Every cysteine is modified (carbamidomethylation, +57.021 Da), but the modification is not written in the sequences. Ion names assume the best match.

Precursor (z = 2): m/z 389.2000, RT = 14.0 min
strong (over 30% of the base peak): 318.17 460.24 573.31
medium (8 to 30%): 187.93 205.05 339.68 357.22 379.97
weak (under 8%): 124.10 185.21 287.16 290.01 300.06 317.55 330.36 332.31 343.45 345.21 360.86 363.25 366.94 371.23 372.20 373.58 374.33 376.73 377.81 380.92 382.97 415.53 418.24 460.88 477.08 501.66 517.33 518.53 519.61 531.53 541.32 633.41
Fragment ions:
460.24 → y4
573.31 → y5 +L
287.16 → y5^2
360.86 → y6^2 +M[+15.9949]
205.05 → b2 +GM[+15.9949]
318.17 → b3 +L
187.93 → b2-17
290.01 → a3
379.97 → prec-18^2
Peptide: GM[+15.9949]LPSTR
ID confidence: 98%
PTMs: oxidation on M2
Calculated monoisotopic mass: 776.3851 Da
Error: +0.5 ppm
Matched intensity: 70%
Bonds covered: 3 of 6
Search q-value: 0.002
Order taken from the database: P4-R7

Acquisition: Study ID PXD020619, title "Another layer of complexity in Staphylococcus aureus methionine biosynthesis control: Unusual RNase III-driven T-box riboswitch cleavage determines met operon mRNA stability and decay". Species sampled: Staphylococcus aureus subsp. aureus str. Newman. Experimental condition: strain: Newman; material: cells; medium: chemically defined medium without methionine; treatment: methionine addition after methionine deprivation; dose: 10 mM methionine; time: 240 min after methionine addition; method: Orbitrap Elite, label-free. The proteins had been digested by trypsin. Fragmentation method: CID. Expect fragment mass errors of up to 0.5 m/z.